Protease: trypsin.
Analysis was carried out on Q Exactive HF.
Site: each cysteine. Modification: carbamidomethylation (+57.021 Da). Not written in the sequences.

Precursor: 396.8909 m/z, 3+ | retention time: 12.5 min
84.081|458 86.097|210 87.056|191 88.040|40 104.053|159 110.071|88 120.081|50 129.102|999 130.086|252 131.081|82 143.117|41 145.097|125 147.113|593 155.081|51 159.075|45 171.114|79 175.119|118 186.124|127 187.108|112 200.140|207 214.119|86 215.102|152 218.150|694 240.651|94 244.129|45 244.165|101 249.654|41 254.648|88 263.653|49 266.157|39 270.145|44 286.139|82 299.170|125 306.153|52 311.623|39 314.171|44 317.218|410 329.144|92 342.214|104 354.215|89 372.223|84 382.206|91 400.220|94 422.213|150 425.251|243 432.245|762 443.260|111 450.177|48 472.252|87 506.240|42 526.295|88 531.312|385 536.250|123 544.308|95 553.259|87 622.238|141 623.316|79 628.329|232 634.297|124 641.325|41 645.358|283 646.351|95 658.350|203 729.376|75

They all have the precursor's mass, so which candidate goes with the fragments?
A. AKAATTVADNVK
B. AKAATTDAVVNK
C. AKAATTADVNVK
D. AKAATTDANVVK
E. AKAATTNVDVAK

(E)
Matched b and y ions: 7 for A, 7 for B, 7 for C, 7 for D and 12 for E.

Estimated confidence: 99%
Assigned peaks:
m/z 84.081: imm(K-NH3)
m/z 87.056: imm(N)
m/z 88.040: imm(D)
m/z 129.102: y1-H2O
m/z 130.086: y1-NH3
m/z 143.117: int VA-CO
m/z 147.113: y1
m/z 171.114: int VA
m/z 186.124: int NV-CO
m/z 187.108: int VD-CO
m/z 200.140: b2
m/z 214.119: int NV
m/z 215.102: int VD
m/z 218.150: y2
m/z 244.129: int AAT
m/z 263.653: b6-H2O++
m/z 266.157: y5++
m/z 286.139: int DVA
m/z 314.171: int VDV
m/z 317.218: y3
m/z 329.144: int NVD
m/z 342.214: b4
m/z 372.223: int KAAT
m/z 425.251: b5-H2O
m/z 432.245: y4
m/z 443.260: b5
m/z 526.295: b6-H2O
m/z 531.312: y5
m/z 544.308: b6
m/z 628.329: y6-NH3
m/z 641.325: b7-NH3
m/z 645.358: y6
m/z 658.350: b7
m/z 729.376: y7-NH3